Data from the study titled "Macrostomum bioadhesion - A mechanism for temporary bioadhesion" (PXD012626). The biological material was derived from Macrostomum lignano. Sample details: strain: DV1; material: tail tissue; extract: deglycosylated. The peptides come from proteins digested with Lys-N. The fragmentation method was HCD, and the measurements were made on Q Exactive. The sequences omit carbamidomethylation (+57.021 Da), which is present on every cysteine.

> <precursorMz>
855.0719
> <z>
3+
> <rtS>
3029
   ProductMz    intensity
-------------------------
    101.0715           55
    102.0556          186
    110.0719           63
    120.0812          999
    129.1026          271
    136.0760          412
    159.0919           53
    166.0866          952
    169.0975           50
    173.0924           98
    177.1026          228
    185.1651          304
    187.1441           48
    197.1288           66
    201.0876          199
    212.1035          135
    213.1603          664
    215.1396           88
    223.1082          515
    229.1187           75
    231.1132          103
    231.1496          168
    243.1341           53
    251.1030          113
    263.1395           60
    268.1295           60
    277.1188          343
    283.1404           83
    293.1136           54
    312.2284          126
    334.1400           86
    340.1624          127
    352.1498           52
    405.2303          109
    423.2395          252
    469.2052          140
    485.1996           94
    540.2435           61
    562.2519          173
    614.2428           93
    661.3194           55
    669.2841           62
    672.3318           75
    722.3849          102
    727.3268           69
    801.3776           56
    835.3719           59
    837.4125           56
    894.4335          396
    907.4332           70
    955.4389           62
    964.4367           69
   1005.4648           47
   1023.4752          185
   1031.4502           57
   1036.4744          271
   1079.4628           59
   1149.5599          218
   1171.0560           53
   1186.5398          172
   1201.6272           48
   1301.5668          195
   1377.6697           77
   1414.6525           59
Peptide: KFFPANSDEIIDYEGDRTLEGF, very strong
Modified residues: none
Error: +0.9 ppm
Bond coverage: 13 of 21
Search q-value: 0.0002
Residues the ladder does not order: K1-F3, P4-D8, R17-L19
Ions assigned: F immonium (120.08); y1 (166.09); y2 (223.11); Y immonium (136.08); y8 (894.43); b9 (1036.47); b3 (423.24); b10 (1149.56); y11 (1301.57); E immonium (102.06); y9 (1023.48); y10 (1186.54); b3-H2O (405.23); y6 (722.38); int(PANSD) (485.20); int(PANSDE) (614.24); int(TL) (215.14); y3-H2O (334.14); int(PAN) (283.14); b12 (1377.67); int(ID) (229.12); b8 (907.43); int(TL-H2O) (197.13); y12 (1414.65); y7 (837.41); int(YE) (293.11); b20++ (1171.06); int(EI) (243.13); y3 (352.15); int(PA) (169.10); int(TL-CO) (187.14); y9-H2O (1005.46)